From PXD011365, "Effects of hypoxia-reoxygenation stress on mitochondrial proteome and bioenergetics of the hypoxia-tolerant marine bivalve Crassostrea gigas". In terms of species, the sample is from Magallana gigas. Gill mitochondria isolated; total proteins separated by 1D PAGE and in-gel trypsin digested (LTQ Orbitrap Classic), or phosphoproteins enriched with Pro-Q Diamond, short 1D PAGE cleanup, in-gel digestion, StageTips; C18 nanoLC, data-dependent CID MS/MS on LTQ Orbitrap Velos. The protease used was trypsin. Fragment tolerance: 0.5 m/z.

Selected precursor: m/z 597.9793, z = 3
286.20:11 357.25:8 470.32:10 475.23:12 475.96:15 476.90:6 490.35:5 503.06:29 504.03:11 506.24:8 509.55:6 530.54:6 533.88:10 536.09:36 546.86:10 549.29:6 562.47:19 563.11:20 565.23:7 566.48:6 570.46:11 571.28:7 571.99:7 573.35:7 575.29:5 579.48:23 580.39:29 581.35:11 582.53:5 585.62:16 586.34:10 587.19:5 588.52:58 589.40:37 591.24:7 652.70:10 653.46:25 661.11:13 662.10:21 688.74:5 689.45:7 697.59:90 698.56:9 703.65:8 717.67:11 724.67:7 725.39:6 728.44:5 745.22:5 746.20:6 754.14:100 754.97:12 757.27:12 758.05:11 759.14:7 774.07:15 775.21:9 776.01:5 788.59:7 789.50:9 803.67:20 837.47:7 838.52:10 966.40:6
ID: DAVLAQQNHYHGGIIR
Confidence: firm
Formula: C78H122N26O23
Error: -0.9 ppm
Explained intensity: 39%
Backbone bonds with an ion: 5 of 15
Precursor neutral mass: 1790.916 Da
What each peak is:
m/z 533.88: y9++
m/z 662.10: y11++
m/z 697.59: y12++
m/z 754.14: y13++
m/z 503.06: y13+++
m/z 803.67: y14++
m/z 536.09: y14+++
m/z 286.20: b3
m/z 470.32: b5
m/z 580.39: b6-H2O
m/z 581.35: b6-H2O isotope